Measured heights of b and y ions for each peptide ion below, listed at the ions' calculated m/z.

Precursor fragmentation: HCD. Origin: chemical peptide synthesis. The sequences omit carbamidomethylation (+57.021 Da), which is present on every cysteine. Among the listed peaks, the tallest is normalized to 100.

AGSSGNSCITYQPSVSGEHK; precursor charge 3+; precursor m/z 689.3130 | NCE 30
- (840.421,100) <y(8)>
- (420.714,29) <y(8)++>
- (557.268,14) <y(5)>
- (743.368,11) <y(7)>
- (656.336,9) <y(6)>
- (935.389,8) <b(10)>
- (284.172,7) <y(2)>
- (1131.543,6) <y(10)>
- (1232.591,6) <y(11)>
- (129.066,5) <b(2)>
- (834.341,5) <b(9)>
- (968.480,5) <y(9)>
- (216.098,4) <b(3)>
- (470.236,4) <y(4)>
- (753.356,4) <y(13)++>
- (882.404,4) <y(16)++>
- (925.921,4) <y(17)++>
- (721.257,3) <b(8)>
- (796.872,3) <y(14)++>
- (1098.452,3) <b(11)>
- (147.113,2) <y(1)>
- (474.194,2) <b(6)>
- (561.226,2) <b(7)>
- (616.799,2) <y(11)++>
- (853.894,2) <y(15)++>
- (1226.511,2) <b(12)>
- (673.341,1) <y(12)++>

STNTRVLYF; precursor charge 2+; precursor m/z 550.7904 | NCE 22
- (772.431,100) <b(7)>
- (329.150,74) <y(2)>
- (935.495,72) <b(8)>
- (166.086,58) <y(1)>
- (468.251,37) <b(8)++>
- (912.494,31) <y(7)>
- (189.087,16) <b(2)>
- (659.347,15) <b(6)>
- (386.719,10) <b(7)++>
- (560.279,9) <b(5)>
- (798.451,8) <y(6)>
- (442.234,4) <y(3)>
- (697.403,4) <y(5)>
- (456.751,3) <y(7)++>
- (507.274,3) <y(8)++>
- (541.302,2) <y(4)>
- (404.178,1) <b(4)>

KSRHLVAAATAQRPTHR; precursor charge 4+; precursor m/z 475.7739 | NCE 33
- (590.321,100) <y(11)++>
- (591.331,45) <y(16)+++>
- (554.802,39) <y(10)++>
- (519.284,24) <y(9)++>
- (639.855,24) <y(12)++>
- (361.227,20) <b(6)++>
- (311.693,17) <b(5)++>
- (175.119,16) <y(1)>
- (483.765,14) <y(8)++>
- (510.278,10) <y(4)>
- (396.746,7) <b(7)++>
- (433.241,6) <y(7)++>
- (312.191,5) <b(9)+++>
- (432.264,5) <b(8)++>
- (509.294,5) <b(4)>
- (622.378,5) <b(5)>
- (255.151,3) <b(4)++>
- (467.783,3) <b(9)++>
- (464.272,2) <b(13)+++>
- (562.320,2) <y(15)+++>
- (696.397,2) <y(13)++>
- (241.154,1) <b(6)+++>
- (372.235,1) <b(3)>
- (721.447,1) <b(6)>

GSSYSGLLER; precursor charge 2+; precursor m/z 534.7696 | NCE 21
- (674.383,100) <y(6)>
- (587.351,65) <y(5)>
- (462.743,49) <y(8)++>
- (417.246,28) <y(3)>
- (837.446,26) <y(7)>
- (924.479,19) <y(8)>
- (145.061,16) <b(2)>
- (304.162,16) <y(2)>
- (482.188,16) <b(5)>
- (419.227,14) <y(7)++>
- (395.156,12) <b(4)>
- (530.330,11) <y(4)>
- (175.119,9) <y(1)>
- (232.093,7) <b(3)>
- (506.259,7) <y(9)++>
- (652.294,4) <b(7)>
- (539.210,2) <b(6)>
- (765.378,2) <b(8)>